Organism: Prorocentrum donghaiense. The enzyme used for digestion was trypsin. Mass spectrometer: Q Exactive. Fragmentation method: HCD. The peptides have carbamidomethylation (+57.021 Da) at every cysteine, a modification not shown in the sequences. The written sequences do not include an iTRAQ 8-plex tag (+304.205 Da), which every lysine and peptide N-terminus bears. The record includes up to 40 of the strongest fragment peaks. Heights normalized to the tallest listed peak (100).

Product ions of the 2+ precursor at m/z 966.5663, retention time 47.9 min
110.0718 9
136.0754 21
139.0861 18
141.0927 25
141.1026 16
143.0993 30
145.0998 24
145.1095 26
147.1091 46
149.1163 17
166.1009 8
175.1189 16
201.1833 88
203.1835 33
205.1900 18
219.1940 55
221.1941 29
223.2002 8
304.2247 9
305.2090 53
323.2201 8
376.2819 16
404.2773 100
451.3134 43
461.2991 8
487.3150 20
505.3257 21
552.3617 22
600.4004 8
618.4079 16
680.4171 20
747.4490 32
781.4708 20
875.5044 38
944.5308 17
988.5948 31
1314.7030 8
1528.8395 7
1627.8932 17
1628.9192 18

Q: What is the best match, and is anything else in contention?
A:
  VTLEQLYAGTTK (confident)

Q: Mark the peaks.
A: 451.3134 [y1], 552.3617 [y2], 781.4708 [y5], 944.5308 [y6], 1314.7030 [y9], 1528.8395 [y11], 404.2773 [b1], 505.3257 [b2], 618.4079 [b3], 747.4490 [b4], 875.5044 [b5], 988.5948 [b6], 487.3150 [b2-H2O], 600.4004 [b3-H2O], 376.2819 [a1], 136.0754 [imm Y], 305.2090 [whole tag]

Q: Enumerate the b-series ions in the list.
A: b1, b2, b3, b4, b5 and b6.